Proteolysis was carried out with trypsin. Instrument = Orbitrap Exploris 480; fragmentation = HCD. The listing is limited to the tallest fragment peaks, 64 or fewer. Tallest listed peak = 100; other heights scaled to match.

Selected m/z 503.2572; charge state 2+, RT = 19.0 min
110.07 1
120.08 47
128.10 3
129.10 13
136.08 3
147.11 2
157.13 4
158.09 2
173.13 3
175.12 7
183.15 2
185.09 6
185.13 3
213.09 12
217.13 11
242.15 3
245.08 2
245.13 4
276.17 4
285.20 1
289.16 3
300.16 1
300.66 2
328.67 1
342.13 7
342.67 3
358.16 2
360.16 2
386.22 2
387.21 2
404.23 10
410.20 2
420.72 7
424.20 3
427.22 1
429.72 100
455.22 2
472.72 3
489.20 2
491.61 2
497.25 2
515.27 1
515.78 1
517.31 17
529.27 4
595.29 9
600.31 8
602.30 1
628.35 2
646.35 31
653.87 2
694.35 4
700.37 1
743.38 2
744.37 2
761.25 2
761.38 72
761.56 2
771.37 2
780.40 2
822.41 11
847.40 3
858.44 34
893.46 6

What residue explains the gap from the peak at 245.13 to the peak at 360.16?
The separation is 115.03, consistent with aspartate (D) at residue mass 115.03.

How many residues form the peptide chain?
Number of residues: 8.

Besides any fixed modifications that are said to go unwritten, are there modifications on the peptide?
No.

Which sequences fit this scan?
FPDELQTR, high

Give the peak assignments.
immonium F = 120.08, y1-NH3+ = 158.09, y1+ = 175.12, int. PD-CO = 185.09, int. PD = 213.09, a2+ = 217.13, int. LQ = 242.15, int. DE = 245.08, b2+ = 245.13, y2+ = 276.17, int. PDE = 342.13, int. DEL = 358.16, b3+ = 360.16, y3-H2O+ = 386.22, y3+ = 404.23, y7-H2O++ = 420.72, y7++ = 429.72, int. PDEL = 455.22, b4+ = 489.20, y4+ = 517.31, y5-H2O+ = 628.35, y5+ = 646.35, y6-H2O+ = 743.38, y6+ = 761.38, y7+ = 858.44

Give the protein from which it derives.
Uncharacterized protein (C3Y92_12400, A0A4P6HPG7, Solidesulfovibrio carbinolicus), residues 73 to 80.

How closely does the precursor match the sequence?
By calculation the m/z is 503.2536, which means an error of +7.1 ppm.

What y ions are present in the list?
y1, y2, y3, y4, y5, y6 and y7.